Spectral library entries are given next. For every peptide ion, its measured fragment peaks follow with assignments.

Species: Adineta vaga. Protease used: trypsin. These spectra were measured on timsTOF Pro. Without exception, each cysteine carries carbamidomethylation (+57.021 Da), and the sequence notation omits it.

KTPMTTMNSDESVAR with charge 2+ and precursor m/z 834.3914
389.210 5
413.187 5
427.194 5
440.250 4
458.247 4 b4+
512.218 5
523.268 4
544.246 6
561.299 15 y5+
563.298 7
581.263 5
585.237 5
586.213 6
601.780 8
605.773 6 y11++
634.798 5
645.273 7
656.269 8
671.289 6 y12++
678.293 5
685.288 4
689.299 4
697.812 5
710.801 5
711.380 4
716.396 4
719.818 100 y13++
720.369 7
721.788 8
725.810 6
734.829 8
746.295 5
751.798 5
752.956 4
754.341 5
761.835 5 y14-NH3++
762.339 5 y14-NH3++ iso1
763.363 7 y7+
765.370 4
770.345 8 y14++
770.835 10
771.344 13
779.284 4
783.382 46
791.689 6
804.803 5
812.383 6
816.370 6
822.403 6
825.373 6
825.391 30 prec-H2O++
825.880 31 prec-NH3++
829.051 5
836.885 13
837.118 9
887.909 7
1003.464 6
1008.443 17 y9+
1044.483 4
1109.485 11 y10+
1110.503 4
1210.535 11 y11+
1230.613 7
1440.629 4
Certainty: 0.99

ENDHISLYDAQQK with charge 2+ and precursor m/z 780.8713
235.108 22
263.101 15
362.175 21
404.232 12
433.205 18
450.177 24
468.186 35 a4+
474.267 40 y4+
477.248 39
478.165 19 b4-H2O+
496.180 55 b4+
526.782 13
581.266 27 a5+
589.298 24 y5+
590.293 31
590.813 35
591.253 15 b5-H2O+
601.813 24 y10++
602.315 30 y10++ iso1
609.265 75 b5+
624.311 17
640.344 16
659.328 12 y11++
659.831 15 y11++ iso1
661.002 15
675.864 21
676.364 23
678.291 14 b6-H2O+
691.313 12
693.689 18
694.026 36
696.297 29 b6+
703.371 23
708.321 13
709.344 15
711.885 13
716.348 17 y12++
752.358 40 y6+
763.353 12
764.356 12
771.864 73 prec-H2O++
772.366 100 prec-NH3++
775.381 23
775.719 17
783.370 23
791.370 20 b7-H2O+
792.342 16
809.383 22 b7+
847.418 34
920.406 17
935.457 19 y8-NH3+
952.476 96 y8+
954.987 36
955.476 31
990.498 63
991.444 23
993.450 13
1027.557 21
1040.034 24
1062.486 36
1064.480 15
1065.556 19 y9+
1087.467 17 b9+
1162.553 13
Certainty: 0.99

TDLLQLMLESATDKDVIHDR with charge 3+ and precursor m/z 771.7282
330.168 64 b3+
342.203 4 DLL internal
355.234 9 LLQ internal
373.190 4 QLM internal
397.244 5
415.254 10 a4+
427.207 17 y3+
442.199 5
443.252 22 b4+
444.245 4
458.225 12 DKDV internal
470.266 5
486.177 3
540.288 6 y4+
553.298 9 b5-H2O+
554.290 4 b5-NH3+
571.309 25 b5+
585.302 10 y10++
599.360 6
609.346 3
618.314 5
618.647 8
624.311 5
628.814 13 y11++
639.365 12 y5+
656.398 7 a6+
684.387 20 b6+
684.839 3
693.337 20 y12++
699.711 10 y18+++
703.361 4
712.438 3
749.881 48 y13++
754.381 14 y6+
765.734 7 prec-H2O+++
766.384 3
815.403 81 y14++
816.436 4
859.428 3
862.933 4 y15-H2O++
864.431 5
871.943 64 y15++
872.443 75 y15++ iso1
882.478 14 y7+
926.962 10 y16-H2O++
927.457 22 y16-NH3++
927.961 35 y16-NH3++ iso1
935.972 76 y16++
936.473 100 y16++ iso1
974.992 5
984.006 6 y17-NH3++
989.458 4
992.512 52 y17++
997.505 9 y8+
1002.504 3
1041.041 4
1049.057 20 y18++
1049.586 4
1098.556 10 y9+
1107.065 6
1112.565 4
1169.589 4 y10+
1256.627 6 y11+
1385.671 7 y12+
Certainty: 0.99

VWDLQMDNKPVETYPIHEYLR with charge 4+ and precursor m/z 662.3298
239.115 6
258.162 8 a2+
285.087 10
323.134 6
341.144 11
357.176 8 DLQ internal
358.173 14 DNK internal
359.186 19 y5++
401.183 28 b3+
415.195 6 WDL internal
451.265 11 y3+
464.258 39 y7++
477.244 6 PIHE internal
488.217 5 DLQM internal
489.219 8
507.608 6
515.264 8
522.241 5
543.256 15 WDLQ internal
546.289 9
570.263 5
572.271 8
580.309 23 y4+
599.353 6
631.355 7
642.326 6 b5+
674.300 7
694.885 6
700.344 9 y5-NH3+
706.016 12
706.342 20
710.369 11 y11++
711.690 13 y17+++
712.437 9
717.370 48 y5+
734.052 7
749.381 6 y18+++
750.386 9 y12-NH3++
758.893 43 y12++
777.372 7
782.725 7
787.728 7 y19+++
788.058 16 y19+++ iso1
814.351 6
822.936 8 y13++
830.451 11 y6+
844.081 8
879.964 6 y14++
880.465 8 y14++ iso1
927.505 100 y7+
928.484 8 y15-H2O++
937.477 7 y15++
942.438 11
947.438 6
1002.983 11
1003.003 6 y16++
1003.499 22
1058.516 11 y17-NH3++
1068.029 11
1090.561 9 y8+
1191.619 9 y9+
1193.624 10
1253.572 8
1320.662 12 y10+
Certainty: 0.99